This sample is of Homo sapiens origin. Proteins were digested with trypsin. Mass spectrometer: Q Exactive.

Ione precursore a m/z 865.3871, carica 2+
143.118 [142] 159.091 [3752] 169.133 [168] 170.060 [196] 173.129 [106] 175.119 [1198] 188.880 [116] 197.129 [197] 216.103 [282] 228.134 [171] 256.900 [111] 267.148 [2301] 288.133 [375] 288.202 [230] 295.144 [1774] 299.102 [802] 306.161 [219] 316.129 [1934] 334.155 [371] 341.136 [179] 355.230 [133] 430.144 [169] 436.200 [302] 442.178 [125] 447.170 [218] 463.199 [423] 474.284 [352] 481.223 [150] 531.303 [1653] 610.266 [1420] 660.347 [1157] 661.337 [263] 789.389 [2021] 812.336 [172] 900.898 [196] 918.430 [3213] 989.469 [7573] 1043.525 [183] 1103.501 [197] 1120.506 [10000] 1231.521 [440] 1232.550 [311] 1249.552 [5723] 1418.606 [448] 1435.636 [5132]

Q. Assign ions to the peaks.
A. 1120.506 [y(9)] | 989.469 [y(8)] | 1249.552 [y(10)] | 1435.636 [y(11)] | 159.091 [immonium W] | 918.430 [y(7)] | 267.148 [a(2)] | 789.389 [y(6)] | 316.129 [internal-WE] | 295.144 [b(2)] | 531.303 [y(4)] | 610.266 [b(4)] | 175.119 [y(1)] | 660.347 [y(5)] | 1418.606 [y(11)-NH3] | 463.199 [internal-FWE] | 288.133 [internal-WE-CO] | 334.155 [internal-FW] | 474.284 [y(3)] | 288.202 [y(2)] | 306.161 [internal-FW-CO] | 447.170 [internal-WEM] | 812.336 [b(6)] | 481.223 [b(3)]

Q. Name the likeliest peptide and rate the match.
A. FFWEMAEEEGWIR
ID confidence: secure
Competing matches: none in contention

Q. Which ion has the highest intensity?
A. The signal at m/z 1120.506 is annotated y(9): the last 9 residues (MAEEEGWIR), charge 1+.

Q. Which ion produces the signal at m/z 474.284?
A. m/z 474.284 is identified as y(3), representing the last 3 residues (WIR), charge 1+.

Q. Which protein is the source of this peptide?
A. Spectrin beta chain, non-erythrocytic 1 (SPTBN1, Q01082), residues 643 to 655.